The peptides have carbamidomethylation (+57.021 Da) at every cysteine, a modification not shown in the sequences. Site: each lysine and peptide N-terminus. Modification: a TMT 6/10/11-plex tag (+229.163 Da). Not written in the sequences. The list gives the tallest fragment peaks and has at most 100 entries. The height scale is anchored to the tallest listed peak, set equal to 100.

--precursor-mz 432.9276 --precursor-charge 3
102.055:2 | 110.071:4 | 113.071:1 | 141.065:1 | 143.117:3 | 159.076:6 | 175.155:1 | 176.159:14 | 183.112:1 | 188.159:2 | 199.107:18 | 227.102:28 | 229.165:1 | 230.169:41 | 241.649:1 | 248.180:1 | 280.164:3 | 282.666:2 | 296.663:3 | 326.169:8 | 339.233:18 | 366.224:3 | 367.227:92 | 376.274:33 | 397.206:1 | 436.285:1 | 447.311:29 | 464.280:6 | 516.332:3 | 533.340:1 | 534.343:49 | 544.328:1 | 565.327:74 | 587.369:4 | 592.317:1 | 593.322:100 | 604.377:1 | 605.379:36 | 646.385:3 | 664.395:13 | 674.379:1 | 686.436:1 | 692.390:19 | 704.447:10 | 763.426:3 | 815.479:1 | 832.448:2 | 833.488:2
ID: HPEVASAK (confident)
Modified residues: only the fixed ones
Intensity explained: 93%
Backbone bonds with an ion: 7 of 7
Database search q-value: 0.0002
Peaks accounted for: immonium E (102.055), immonium H (110.071), internal AS-H2O (141.065), internal AS (159.076), internal PE-CO (199.107), internal PE (227.102), tag ion (230.169), internal PEV (326.169), a1 (339.233), b1 (367.227), y1 (376.274), internal PEVA (397.206), a2 (436.285), y2 (447.311), b2 (464.280), y3-H2O (516.332), y3 (534.343), a3 (565.327), y4-H2O (587.369), b3 (593.322), y4 (605.379), a4 (664.395), b4-H2O (674.379), y5-H2O (686.436), b4 (692.390), y5 (704.447), b5 (763.426), y6-H2O (815.479), b6-H2O (832.448), y6 (833.488)

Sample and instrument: Organism of origin: Nematostella vectensis. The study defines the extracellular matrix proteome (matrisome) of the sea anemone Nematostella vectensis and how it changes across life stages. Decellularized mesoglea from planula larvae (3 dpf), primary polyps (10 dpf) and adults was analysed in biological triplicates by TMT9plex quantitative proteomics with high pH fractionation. Recorded for this sample: material: decellularized mesoglea (extracellular matrix). Protease for the digest: trypsin. The measurements were made on Q Exactive.